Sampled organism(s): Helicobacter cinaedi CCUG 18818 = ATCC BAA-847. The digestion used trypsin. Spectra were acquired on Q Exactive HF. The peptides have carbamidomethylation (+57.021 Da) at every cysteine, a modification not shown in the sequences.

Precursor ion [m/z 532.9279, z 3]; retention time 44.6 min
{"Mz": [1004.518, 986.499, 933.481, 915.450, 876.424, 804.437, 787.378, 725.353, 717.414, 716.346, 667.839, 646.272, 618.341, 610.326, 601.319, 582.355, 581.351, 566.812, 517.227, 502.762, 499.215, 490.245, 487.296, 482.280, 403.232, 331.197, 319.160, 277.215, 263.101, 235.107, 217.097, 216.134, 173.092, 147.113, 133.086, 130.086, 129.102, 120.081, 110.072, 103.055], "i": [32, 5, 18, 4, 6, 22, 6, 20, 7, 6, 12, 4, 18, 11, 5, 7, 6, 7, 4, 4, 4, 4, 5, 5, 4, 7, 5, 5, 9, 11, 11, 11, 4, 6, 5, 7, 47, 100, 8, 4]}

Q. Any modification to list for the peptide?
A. No reportable modification.

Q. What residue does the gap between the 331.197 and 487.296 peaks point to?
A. Between the peaks lies a gap of 156.099, matching arginine (R), for which the residue mass is 156.101.

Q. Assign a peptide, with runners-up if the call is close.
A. FDDSKAESVMRPSK (prob. 0.99)

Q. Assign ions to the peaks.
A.
120.08: Imm-F
129.10: y1-H2O
1004.52: y9
804.44: y7
725.35: y13²⁺
933.48: y8
618.34: y5
667.84: y12²⁺
610.33: y11²⁺
235.11: a2
216.13: y2-H2O
263.10: b2
331.20: y3
130.09: y1-NH3
566.81: y10²⁺
147.11: y1
716.35: y13-H2O²⁺
986.50: y9-H2O
487.30: y4
502.76: y9²⁺